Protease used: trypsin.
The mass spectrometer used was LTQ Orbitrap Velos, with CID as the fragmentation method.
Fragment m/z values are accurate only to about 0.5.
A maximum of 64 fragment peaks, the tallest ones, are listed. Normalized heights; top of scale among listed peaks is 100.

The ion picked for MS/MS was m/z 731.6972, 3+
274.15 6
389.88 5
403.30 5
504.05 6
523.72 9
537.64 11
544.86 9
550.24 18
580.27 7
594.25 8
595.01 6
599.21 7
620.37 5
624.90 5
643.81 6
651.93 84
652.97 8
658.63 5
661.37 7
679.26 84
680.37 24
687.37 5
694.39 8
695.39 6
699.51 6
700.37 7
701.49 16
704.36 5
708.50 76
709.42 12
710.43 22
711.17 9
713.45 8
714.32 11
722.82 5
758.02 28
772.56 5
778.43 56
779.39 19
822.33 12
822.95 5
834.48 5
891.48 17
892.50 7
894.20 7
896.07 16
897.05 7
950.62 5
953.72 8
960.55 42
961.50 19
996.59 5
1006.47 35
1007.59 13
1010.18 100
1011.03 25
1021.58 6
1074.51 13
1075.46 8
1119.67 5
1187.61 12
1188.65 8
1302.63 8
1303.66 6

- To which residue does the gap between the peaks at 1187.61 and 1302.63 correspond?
  The gap equals 115.02 and corresponds to aspartate (D), which has a residue mass of 115.03.

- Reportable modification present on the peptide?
  Yes. Modification(s): oxidation on M3 and oxidation on M15.

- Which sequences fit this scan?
  1. VDM[Oxidation]VQDKELIDLVEM[Oxidation]EVR	0.99

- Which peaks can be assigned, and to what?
  274.15 (y2), 389.88 (y6²⁺), 403.30 (y3), 537.64 (b9²⁺), 550.24 (y4), 594.25 (b10²⁺), 651.93 (b11²⁺), 661.37 (y5-H2O), 679.26 (y5), 680.37 (y5 iso1), 699.51 (b12-H2O²⁺), 704.36 (b6), 708.50 (b12²⁺), 758.02 (b13²⁺), 778.43 (y6), 779.39 (y6 iso1), 822.33 (b14²⁺), 891.48 (y7), 892.50 (y7 iso1), 896.07 (b15²⁺), 960.55 (b16²⁺), 1006.47 (y8), 1007.59 (y8 iso1), 1010.18 (b17²⁺), 1074.51 (b9), 1075.46 (b9 iso1), 1119.67 (y9), 1187.61 (b10), 1188.65 (b10 iso1), 1302.63 (b11), 1303.66 (b11 iso1)

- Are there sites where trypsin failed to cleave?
  1 altogether: after K7.